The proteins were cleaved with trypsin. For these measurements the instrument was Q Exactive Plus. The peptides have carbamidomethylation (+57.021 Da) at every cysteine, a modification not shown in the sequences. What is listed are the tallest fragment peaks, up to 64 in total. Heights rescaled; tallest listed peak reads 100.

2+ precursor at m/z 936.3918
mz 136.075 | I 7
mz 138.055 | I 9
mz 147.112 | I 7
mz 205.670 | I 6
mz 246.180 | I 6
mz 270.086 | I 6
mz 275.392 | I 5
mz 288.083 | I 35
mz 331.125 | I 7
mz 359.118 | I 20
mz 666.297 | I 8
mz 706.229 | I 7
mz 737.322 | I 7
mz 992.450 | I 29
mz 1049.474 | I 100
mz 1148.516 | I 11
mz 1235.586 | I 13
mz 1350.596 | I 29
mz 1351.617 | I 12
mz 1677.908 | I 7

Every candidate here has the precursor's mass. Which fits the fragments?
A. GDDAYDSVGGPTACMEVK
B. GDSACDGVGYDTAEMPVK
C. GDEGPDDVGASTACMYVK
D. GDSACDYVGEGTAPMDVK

A, peptide GDDAYDSVGGPTACMEVK.

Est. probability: 99%
Assigned peaks:
136.075  Imm-Y
147.112  y1+
246.180  y2+
288.083  b3+
331.125  a4+
359.118  b4+
666.297  y5+
706.229  b7-H2O+
737.322  y6+
992.450  y9+
1049.474  y10+
1235.586  y12+
1350.596  y13+